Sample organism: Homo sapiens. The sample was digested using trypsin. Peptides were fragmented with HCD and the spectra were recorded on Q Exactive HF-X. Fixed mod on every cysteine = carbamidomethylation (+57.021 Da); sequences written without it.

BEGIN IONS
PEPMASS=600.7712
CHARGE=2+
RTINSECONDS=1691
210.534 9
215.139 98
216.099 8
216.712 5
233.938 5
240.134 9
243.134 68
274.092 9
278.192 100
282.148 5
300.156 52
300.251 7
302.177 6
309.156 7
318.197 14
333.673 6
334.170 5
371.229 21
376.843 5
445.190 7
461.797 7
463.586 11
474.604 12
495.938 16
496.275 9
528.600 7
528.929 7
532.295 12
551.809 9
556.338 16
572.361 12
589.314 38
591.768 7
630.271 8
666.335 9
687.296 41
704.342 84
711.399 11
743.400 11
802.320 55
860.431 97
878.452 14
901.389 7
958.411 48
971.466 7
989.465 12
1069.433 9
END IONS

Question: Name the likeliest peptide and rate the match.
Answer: LEGVDGGQS[Phospho]PR[Label:13C(6)] - near certain

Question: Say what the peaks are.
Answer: 215.139 a2, 243.134 b2, 278.192 y2, 282.148 b3-H2O, 300.156 b3, 445.190 y3, 532.295 y5-H3PO4, 589.314 y6-H3PO4, 591.768 parent-H2O(2+), 630.271 y5, 687.296 y6, 704.342 y7-H3PO4, 802.320 y7, 860.431 y9-H3PO4, 901.389 y8, 958.411 y9, 1069.433 y10-H2O

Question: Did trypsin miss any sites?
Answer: No missed sites.

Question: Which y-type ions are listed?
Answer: y2, y3, y5, y6, y7, y8 and y9.

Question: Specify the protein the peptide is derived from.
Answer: Eukaryotic elongation factor 2 kinase (EEF2K, O00418), residues 10 to 20.

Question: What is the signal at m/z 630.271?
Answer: m/z 630.271 represents y5, namely the last 5 residues (GQSPR), charge 1+.